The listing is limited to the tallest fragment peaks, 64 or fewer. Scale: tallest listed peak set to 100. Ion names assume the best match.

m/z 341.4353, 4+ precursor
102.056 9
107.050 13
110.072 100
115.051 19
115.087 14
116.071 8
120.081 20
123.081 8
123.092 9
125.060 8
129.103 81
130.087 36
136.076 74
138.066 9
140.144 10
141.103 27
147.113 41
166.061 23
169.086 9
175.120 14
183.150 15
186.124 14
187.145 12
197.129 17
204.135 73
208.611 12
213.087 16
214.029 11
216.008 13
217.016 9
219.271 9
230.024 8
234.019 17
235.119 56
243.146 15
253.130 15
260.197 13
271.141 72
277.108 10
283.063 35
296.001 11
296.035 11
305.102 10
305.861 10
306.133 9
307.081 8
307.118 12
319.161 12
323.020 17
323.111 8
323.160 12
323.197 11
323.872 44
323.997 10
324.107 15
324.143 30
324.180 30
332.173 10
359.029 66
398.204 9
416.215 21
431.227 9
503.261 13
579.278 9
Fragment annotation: 147.113 y1; 204.135 y2; 319.161 y3; 416.215 y4; 208.611 y4 2+; 579.278 y5; 129.103 y1-H2O; 130.087 y1-NH3; 186.124 y2-H2O; 398.204 y4-H2O; 183.150 a2; 332.173 internal-PPH; 503.261 internal-PK[GG]Y; 110.072 immonium H; 136.076 immonium Y
Best candidate: LPPHPK[GG]YPDGK
Probability correct: 0.99
Modifications: a diglycine remnant of ubiquitin on K6
Elemental formula: C63H95N17O17
Error: +2.1 ppm
Explained intensity: 38%
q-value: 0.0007
Measured neutral mass: 1361.712 Da
Stretches of unproven order: L1-K6

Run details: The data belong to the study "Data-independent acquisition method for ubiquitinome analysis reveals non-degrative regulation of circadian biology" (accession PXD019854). The sample material stems from Homo sapiens. The peptides come from proteins digested with trypsin. The spectra come from Q Exactive, and fragmentation was by HCD.